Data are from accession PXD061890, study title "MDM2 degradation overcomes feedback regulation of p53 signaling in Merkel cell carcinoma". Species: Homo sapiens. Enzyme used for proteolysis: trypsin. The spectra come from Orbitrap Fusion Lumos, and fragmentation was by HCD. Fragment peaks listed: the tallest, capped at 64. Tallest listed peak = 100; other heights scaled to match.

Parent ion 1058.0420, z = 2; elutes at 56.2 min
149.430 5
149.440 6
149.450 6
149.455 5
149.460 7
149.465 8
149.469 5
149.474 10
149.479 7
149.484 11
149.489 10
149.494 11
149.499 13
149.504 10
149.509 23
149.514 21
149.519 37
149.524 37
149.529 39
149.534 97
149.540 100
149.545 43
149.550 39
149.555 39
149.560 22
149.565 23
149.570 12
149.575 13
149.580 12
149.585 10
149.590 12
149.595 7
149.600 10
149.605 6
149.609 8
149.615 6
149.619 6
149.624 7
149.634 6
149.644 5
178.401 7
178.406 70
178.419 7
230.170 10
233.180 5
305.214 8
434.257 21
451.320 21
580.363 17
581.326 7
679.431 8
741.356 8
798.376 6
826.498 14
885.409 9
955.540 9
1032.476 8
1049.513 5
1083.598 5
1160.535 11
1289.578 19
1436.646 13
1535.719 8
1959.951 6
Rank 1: [TMTpro]-EFC[Carbamidomethyl]GSFQEFVEK[TMTpro], 0.99
Elemental formula: C84[13C]14H145N17[15N]4O28S
Calculated monoisotopic mass: 2114.0640 Da
Bonds covered: 11 of 11
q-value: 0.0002
Protein's organism: Homo sapiens
Observed mass: 2114.069 Da
Peak labels:
y1+: 451.320
y2+: 580.363
y3+: 679.431
y4+: 826.498
y5+: 955.540
y6+: 1083.598
b1+: 434.257
b2+: 581.326
b3+: 741.356
b4+: 798.376
b5+: 885.409
b6+: 1032.476
b7+: 1160.535
b8+: 1289.578
b9+: 1436.646
b10+: 1535.719
cleaved tag: 305.214